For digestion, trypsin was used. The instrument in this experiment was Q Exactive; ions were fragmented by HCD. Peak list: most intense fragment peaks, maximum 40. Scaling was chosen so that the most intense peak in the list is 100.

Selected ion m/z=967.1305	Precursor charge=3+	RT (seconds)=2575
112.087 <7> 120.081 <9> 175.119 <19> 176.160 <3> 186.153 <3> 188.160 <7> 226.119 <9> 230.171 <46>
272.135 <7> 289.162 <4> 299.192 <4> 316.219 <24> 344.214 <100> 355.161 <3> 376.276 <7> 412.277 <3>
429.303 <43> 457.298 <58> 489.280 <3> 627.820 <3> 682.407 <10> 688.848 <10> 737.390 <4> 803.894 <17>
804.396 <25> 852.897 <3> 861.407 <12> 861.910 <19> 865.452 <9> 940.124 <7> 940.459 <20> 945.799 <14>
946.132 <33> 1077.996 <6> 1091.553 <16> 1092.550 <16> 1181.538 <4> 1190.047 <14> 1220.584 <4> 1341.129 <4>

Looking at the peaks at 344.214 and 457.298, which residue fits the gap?
Observed 113.084, residue mass 113.084, matched to leucine or isoleucine (L/I).

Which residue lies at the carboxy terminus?
Arginine (R).

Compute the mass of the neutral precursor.
From (m/z − 1.00728) × 3 we get 2898.370 Da.

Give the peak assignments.
175.119 -> y1, 289.162 -> y2, 489.280 -> y4, 737.390 -> y6, 865.452 -> y7, 1091.553 -> y9, 1220.584 -> y10, 688.848 -> y11(2+), 803.894 -> y13(2+), 861.407 -> y14(2+), 344.214 -> b1, 457.298 -> b2, 682.407 -> b4, 272.135 -> y2-17, 852.897 -> y14-17(2+), 316.219 -> a1, 429.303 -> a2, 945.799 -> p-64(3+), 226.119 -> internal-PQ, 355.161 -> internal-PEQ, 112.087 -> imm. R-17, 120.081 -> imm. F, 230.171 -> tag ion, 804.396 -> y13(2+) M+1, 861.910 -> y14(2+) M+1, 946.132 -> p-64(3+) M+1, 1092.550 -> y9 M+1

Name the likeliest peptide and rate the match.
(tmt)-NIPQM(ox)SFDDTEREPEQTFSLNR - 0.99

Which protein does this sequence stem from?
PITH domain-containing protein 1 (Pithd1, Q8BWR2), residues 110 to 131.

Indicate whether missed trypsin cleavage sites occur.
1: after R12.

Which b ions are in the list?
b1, b2 and b4.

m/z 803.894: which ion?
Identity of m/z 803.894: y13(2+) - the last 13 residues (TEREPEQTFSLNR), charge 2+.